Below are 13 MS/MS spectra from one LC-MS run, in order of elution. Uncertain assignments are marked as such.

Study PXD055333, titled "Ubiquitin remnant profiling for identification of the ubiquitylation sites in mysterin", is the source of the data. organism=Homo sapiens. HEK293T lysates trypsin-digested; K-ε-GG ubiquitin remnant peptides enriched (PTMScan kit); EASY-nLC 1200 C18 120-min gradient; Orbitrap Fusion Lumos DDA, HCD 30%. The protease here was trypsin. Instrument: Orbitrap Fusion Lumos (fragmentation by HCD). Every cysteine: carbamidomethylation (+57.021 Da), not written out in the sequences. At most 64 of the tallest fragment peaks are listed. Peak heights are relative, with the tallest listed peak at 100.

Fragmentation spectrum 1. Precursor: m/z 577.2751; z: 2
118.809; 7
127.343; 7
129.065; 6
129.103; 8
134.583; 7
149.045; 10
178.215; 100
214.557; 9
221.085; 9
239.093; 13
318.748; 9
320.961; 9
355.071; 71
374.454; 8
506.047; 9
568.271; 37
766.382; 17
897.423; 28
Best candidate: QQMGK[GG]EYR
Estimated confidence: 90%
Calculated monoisotopic mass: 1152.5346 Da
Mass error: +0.9 ppm
Stretches of unproven order: G4-R8
Ion assignments: 568.27 precursor-H2O++ | 897.42 y6+ | 766.38 y5+

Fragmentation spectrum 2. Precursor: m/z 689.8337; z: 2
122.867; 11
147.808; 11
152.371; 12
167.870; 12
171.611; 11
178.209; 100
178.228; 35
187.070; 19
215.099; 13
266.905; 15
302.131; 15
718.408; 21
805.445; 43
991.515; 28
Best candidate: DASNWSTDK[GG]LK
Estimated confidence: 75%
Alternative assignments: DASNWSTDKLK[GG], probability 15%
Same sequence; the site is what is uncertain.
Ion assignments, taking the likeliest candidate: 805.45 y6+ | 991.52 y7+ | 718.41 y5+ | 187.07 b2+

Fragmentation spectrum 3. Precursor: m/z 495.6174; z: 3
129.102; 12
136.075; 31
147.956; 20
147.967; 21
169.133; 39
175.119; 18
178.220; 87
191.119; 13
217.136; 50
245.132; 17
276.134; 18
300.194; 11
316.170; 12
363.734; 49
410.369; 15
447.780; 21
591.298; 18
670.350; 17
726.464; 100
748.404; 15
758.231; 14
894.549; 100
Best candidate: LMAFQPAPK[GG]VIR
Estimated confidence: 90%
Calculated monoisotopic mass: 1483.8333 Da
Mass error: -2.0 ppm
Stretches of unproven order: L1-M2, F4-Q5, P6-A7, P8-I11
Ion assignments: 894.55 y7+ | 726.46 y5+ | 217.14 a2+ | 363.73 y5++ | 447.78 y7++ | 591.30 b5+ | 175.12 y1+ | 276.13 internal-FQ | 245.13 b2+ | 316.17 b3+

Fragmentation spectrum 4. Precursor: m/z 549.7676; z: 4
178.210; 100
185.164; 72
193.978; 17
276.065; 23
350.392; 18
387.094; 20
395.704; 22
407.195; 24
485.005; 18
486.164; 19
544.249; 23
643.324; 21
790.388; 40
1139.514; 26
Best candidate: VIECDVVK[GG]DYAFVHMEK
Estimated confidence: 90%
Calculated monoisotopic mass: 2195.0391 Da
Mass error: +1.0 ppm
Stretches of unproven order: V1-K8, D9-A11, M15-K17
Ion assignments: 185.16 a2+ | 790.39 y6+ | 1139.51 y9+ | 407.20 y3+ | 544.25 y4+ | 276.07 internal-CD | 395.70 y6++ | 643.32 y5+

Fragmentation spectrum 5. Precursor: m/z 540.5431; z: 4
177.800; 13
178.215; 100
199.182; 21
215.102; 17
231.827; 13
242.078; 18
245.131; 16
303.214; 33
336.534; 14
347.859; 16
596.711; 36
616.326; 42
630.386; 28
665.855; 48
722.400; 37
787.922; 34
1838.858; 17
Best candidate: GSDVIIMLVGNK[GG]TDLADKR
Estimated confidence: 90%
Calculated monoisotopic mass: 2158.1416 Da
Mass error: +0.8 ppm
Stretches of unproven order: G1-I6, G10-D17, K18-R19
Ion assignments: 665.86 y11++ | 616.33 y10++ | 722.40 y12++ | 787.92 y13++ | 303.21 y2+ | 242.08 b3-H2O+ | 215.10 internal-DV | 245.13 internal-IM

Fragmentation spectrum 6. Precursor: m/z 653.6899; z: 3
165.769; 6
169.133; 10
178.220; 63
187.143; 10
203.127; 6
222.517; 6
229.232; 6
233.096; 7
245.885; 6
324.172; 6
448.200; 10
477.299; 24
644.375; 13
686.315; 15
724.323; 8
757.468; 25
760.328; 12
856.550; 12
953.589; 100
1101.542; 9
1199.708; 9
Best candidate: TTEAEEVFVPVLNIK[GG]R
Estimated confidence: 90%
Calculated monoisotopic mass: 1958.0473 Da
Mass error: +0.3 ppm
Stretches of unproven order: T1-V7, F8-V9, N13-R16
Ion assignments: 953.59 y7+ | 757.47 y5+ | 477.30 y7++ | 644.38 y4+ | 856.55 y6+ | 760.33 b7+ | 1199.71 y9+

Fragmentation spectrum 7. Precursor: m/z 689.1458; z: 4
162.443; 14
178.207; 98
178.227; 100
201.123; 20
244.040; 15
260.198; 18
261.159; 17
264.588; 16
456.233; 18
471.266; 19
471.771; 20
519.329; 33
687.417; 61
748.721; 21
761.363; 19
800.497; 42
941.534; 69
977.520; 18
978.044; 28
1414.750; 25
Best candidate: KPPPVPALPSK[GG]LPTFGAPEQLVDLK
Estimated confidence: 90%
Calculated monoisotopic mass: 2752.5527 Da
Mass error: +0.5 ppm
Stretches of unproven order: K1-V5, P6-A7, P9-L12, P13-A17, P18-D23, L24-K25
Ion assignments: 941.53 y8+ | 687.42 b7+ | 800.50 b8+ | 519.33 b5+ | 1414.75 y13+ | 471.77 y8++ iso1 | 471.27 y8++ | 977.52 y17++ | 260.20 y2+

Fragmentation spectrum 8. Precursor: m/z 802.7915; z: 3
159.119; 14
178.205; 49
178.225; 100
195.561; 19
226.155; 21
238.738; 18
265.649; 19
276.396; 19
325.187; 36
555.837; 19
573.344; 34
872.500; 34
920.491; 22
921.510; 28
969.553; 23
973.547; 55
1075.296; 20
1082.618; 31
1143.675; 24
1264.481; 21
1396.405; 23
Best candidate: [Acetyl]-SLPLNPKPFLNGLTGK[GG]PVMVK
Estimated confidence: 90%
Calculated monoisotopic mass: 2405.3505 Da
Mass error: +0.9 ppm
Stretches of unproven order: S1-L2, P3-L13, G15-K16, P17-K21
Ion assignments: 973.55 y8+ | 325.19 internal-PLN | 573.34 y5+ | 872.50 y7+ | 1082.62 y19++

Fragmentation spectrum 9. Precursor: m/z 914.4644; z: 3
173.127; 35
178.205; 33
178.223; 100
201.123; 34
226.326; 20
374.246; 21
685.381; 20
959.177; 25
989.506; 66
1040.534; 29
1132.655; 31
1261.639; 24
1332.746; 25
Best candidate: SIFSLDTPEQYQEAFQK[GG]LQNIK
Estimated confidence: 55%
Ion assignments: 989.51 y15++ | 173.13 a2+ | 201.12 b2+ | 1132.66 y8+ | 1332.75 y10+ | 374.25 y3+

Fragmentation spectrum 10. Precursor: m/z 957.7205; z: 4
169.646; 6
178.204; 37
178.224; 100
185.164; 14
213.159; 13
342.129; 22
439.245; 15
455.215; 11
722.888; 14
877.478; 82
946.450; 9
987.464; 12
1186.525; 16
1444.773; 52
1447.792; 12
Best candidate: LVYVCDPVLGDKWDGEGSMYVPEDLLPVYK[GG]EK
Estimated confidence: 50%
Alternative assignments: LVYVCDPVLGDKWDGEGSMYVPEDLLPVYKEK[GG], probability 10%
Same sequence; the site is what is uncertain.
Ion assignments, taking the likeliest candidate: 877.48 y6+ | 1444.77 y11+ | 342.13 internal-PED | 439.25 y6++ | 185.16 a2+ | 722.89 y11++ | 213.16 b2+ | 987.46 b18-NH3++ | 455.22 internal-PEDL

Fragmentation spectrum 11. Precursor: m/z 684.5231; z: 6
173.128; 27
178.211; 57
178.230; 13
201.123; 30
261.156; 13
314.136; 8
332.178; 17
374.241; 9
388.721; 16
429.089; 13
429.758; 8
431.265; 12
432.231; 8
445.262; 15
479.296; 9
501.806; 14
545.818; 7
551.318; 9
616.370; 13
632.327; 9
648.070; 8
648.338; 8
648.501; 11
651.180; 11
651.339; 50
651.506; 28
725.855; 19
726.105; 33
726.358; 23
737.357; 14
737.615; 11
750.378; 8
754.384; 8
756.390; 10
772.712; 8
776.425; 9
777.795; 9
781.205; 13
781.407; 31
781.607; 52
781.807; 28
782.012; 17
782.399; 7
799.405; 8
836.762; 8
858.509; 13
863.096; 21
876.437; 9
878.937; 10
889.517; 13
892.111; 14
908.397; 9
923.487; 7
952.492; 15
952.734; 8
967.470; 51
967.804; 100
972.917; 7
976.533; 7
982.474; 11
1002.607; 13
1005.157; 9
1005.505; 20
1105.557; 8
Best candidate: ISPDTVLHLILPESPGSHEESREYSLEEVK[GG]ELLNK
Estimated confidence: 90%
Calculated monoisotopic mass: 4101.0906 Da
Mass error: +1.1 ppm
Stretches of unproven order: I1-S2, P3-H8, P12-E13, P15-E28, E31-L32, N34-K35
Ion assignments: 967.80 y24+++ iso1 | 967.47 y24+++ | 781.41 y12-NH3++ | 201.12 b2+ | 173.13 a2+ | 863.10 y21+++ | 892.11 y22+++ | 858.51 y6+ | 616.37 y5+ | 261.16 y2+ | 374.24 y3+ | 1005.16 y25+++ | 479.30 y7++ | 429.76 y6++ | 314.14 internal-PDT | 432.23 b8++ | 976.53 b9+ | 923.49 y14-H2O++

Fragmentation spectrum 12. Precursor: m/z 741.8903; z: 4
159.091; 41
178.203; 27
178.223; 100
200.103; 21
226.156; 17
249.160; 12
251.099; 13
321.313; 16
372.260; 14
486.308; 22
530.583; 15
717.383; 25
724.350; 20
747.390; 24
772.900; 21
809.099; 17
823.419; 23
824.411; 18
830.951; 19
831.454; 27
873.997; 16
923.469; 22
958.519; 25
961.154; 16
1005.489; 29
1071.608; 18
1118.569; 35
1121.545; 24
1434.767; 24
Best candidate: IK[GG]DYLEELWVQAQYITDAEGLPKK
Estimated confidence: 90%
Calculated monoisotopic mass: 2963.5280 Da
Mass error: +1.4 ppm
Stretches of unproven order: I1-E7, V10-Q11, A12-Y14, T16-L21, P22-K24
Ion assignments: 159.09 imm(W) | 1118.57 b8+ | 1005.49 b7+ | 831.45 y15++ iso1 | 958.52 y9+ | 717.38 y13++ | 772.90 y14-NH3++ | 830.95 y15++ | 1071.61 y10+ | 372.26 y3+

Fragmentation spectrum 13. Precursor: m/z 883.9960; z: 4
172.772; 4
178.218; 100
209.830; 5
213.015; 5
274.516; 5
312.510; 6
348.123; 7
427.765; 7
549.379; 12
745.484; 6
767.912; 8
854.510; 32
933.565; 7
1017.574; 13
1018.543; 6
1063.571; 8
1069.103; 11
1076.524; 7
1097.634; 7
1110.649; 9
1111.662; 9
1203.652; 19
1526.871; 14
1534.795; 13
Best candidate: MTDLTSSIPKPLLPVGNK[GG]PLIWYPLNLLER
Estimated confidence: 45%
Alternative assignments: MTDLTSSIPK[GG]PLLPVGNKPLIWYPLNLLER, probability 15%
Same sequence; the site is what is uncertain.
Ion assignments, taking the likeliest candidate: 854.51 y7+ | 1203.65 y9+ | 1526.87 y12+ | 1017.57 y8+ | 549.38 internal-PKPLL | 348.12 b3+